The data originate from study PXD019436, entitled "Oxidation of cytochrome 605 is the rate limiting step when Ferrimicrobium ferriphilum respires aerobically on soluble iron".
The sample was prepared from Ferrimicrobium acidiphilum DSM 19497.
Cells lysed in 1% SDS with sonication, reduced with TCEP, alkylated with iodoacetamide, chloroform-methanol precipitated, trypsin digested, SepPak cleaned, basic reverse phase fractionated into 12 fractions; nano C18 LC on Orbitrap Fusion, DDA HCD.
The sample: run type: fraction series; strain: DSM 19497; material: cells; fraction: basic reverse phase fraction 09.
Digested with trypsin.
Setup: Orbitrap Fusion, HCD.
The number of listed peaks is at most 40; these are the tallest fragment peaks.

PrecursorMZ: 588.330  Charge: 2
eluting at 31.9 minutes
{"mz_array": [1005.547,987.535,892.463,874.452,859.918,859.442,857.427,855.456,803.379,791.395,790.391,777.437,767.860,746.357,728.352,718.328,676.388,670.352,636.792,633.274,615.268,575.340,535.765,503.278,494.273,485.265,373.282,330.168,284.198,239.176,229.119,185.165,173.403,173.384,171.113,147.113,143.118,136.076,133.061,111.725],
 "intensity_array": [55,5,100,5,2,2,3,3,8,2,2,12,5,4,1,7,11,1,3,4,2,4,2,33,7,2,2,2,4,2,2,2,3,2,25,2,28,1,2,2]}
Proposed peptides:
  AVIN[+0.9840]TTSDLLK - 0.99
Chemical formula: C51H90N12O19
Theoretical neutral mass: 1174.6445 Da
Intensity explained: 84%
Bonds covered: 7 of 10
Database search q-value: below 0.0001
Species: Ferrimicrobium acidiphilum
Measured neutral mass: 1174.645 Da
Order taken from the database: A1-V2, S7-D8
Annotated peaks:
147.11	y1 +K
373.28	y3 +LL
575.34	y5 +SD
676.39	y6 +T
777.44	y7 +T
892.46	y8 +N[+0.9840]
1005.55	y9 +I
503.28	y9^2
171.11	b2 +AV
284.20	b3 +I
803.38	b8
874.45	y8-H2O
987.54	y9-H2O
494.27	y9-H2O^2
143.12	a2
229.12	internal IN[+0.9840]
330.17	internal IN[+0.9840]T